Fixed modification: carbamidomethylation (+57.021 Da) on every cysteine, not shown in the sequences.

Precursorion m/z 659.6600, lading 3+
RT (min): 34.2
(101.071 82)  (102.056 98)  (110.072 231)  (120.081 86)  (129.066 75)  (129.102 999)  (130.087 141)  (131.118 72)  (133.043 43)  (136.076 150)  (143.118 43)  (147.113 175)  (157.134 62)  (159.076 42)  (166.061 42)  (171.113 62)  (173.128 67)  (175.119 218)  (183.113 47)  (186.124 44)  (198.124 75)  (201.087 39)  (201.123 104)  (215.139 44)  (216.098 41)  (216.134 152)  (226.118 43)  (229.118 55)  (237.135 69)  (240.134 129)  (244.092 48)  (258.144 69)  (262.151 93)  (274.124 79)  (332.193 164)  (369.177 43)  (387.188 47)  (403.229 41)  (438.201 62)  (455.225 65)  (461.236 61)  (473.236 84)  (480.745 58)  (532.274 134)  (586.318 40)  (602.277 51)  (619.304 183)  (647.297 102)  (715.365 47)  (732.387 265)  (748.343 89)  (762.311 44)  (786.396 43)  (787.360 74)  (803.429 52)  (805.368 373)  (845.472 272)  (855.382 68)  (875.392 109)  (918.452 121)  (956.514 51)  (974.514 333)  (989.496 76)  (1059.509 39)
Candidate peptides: {"LCKTEQDLALGTDAEGQK": "99%"}
PTMs: only the fixed ones; Elemental formula: C81H137N23O32S; Monoisotopic mass: 1975.9521 Da; Precursor error: +3.1 ppm; Bond coverage: 11 of 17; Protein: Syntaxin-binding protein 3 (STXBP3, O00186); Measured neutral mass: 1975.958 Da; Order taken from the database: L1-C2, K3-D7, G16-Q17
Labelled peaks: [(147.113, "y1+ +K"), (332.193, "y3+ +GQ"), (461.236, "y4+ +E"), (532.274, "y5+ +A"), (647.297, "y6+ +D"), (748.343, "y7+ +T"), (805.368, "y8+ +G"), (918.452, "y9+ +L"), (989.496, "y10+ +A"), (274.124, "b2+ +LC"), (875.392, "b7+"), (438.201, "b7++"), (1059.509, "b9+ +LA"), (129.102, "y1-H2O+"), (130.087, "y1-NH3+"), (258.144, "y2-NH3+"), (787.360, "y8-H2O+"), (387.188, "LGTD internal"), (101.071, "immonium Q"), (102.056, "immonium E"), (133.043, "immonium C(cam)")]
Another precursor seems to contribute: GASKEILSEVER/2 at m/z 659.35, with b2+ 129.066, y1+ 175.119, b3+ 216.098, y3+ 403.229, b5+ 473.236, b6+ 586.318, y5+ 619.304, y6+ 732.387, y7+ 845.472, y8+ 974.514

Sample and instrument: Sampled organism(s): Homo sapiens. Conditions of this sample: material: primary fibroblasts; treatment: untreated control; extract: cytoplasmic fraction; method: LC-MS/MS data-dependent, Q Exactive, label-free. Proteins were cut into peptides with trypsin. Ions fragmented via HCD.